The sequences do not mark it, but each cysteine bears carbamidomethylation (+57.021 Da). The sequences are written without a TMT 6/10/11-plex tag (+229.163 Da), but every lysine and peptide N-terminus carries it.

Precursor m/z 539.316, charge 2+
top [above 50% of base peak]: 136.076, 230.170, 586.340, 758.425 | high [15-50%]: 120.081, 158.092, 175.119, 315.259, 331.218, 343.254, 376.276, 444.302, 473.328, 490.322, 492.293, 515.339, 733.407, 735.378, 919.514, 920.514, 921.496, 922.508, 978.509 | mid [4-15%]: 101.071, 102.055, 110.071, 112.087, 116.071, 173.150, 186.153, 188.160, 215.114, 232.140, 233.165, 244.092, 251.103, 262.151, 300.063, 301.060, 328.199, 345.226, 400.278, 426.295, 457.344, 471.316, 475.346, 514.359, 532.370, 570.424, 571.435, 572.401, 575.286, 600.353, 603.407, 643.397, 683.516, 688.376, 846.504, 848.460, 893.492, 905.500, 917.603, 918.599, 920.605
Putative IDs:
#1 IGADFLGR (confidence 99%)
Modifications: only the fixed ones
Elemental formula: C46[13C]4H81N12[15N]O13
Calculated mass: 1076.6181 Da
Backbone bonds with an ion: 7 of 7
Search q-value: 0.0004
Protein's organism: Rattus norvegicus
Residues the ladder does not order: none
Peaks accounted for:
| m/z | ion |
|---|---|
| 112.087 | imm. R-NH3 |
| 120.081 | imm. F |
| 158.092 | y1-NH3 |
| 175.119 | y1 |
| 215.114 | y2-NH3 |
| 230.170 | intact tag |
| 232.140 | y2 |
| 244.092 | int GAD |
| 315.259 | a1 |
| 328.199 | y3-NH3 |
| 343.254 | b1 |
| 345.226 | y3 |
| 400.278 | b2 |
| 471.316 | b3 |
| 492.293 | y4 |
| 586.340 | b4 |
| 733.407 | b5 |
| 735.378 | y7 |

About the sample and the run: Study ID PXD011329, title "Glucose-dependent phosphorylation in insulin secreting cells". Sample origin: Rattus norvegicus. Recorded for this sample: strain: INS-1E; material: cell lysate; medium: Krebs-Ringer bicarbonate HEPES buffer; multiplexed conditions: high glucose 16.7 mM and low glucose 2.5 mM at 5, 30 and 60 min. The protease here was trypsin. MS instrument: LTQ Orbitrap Elite.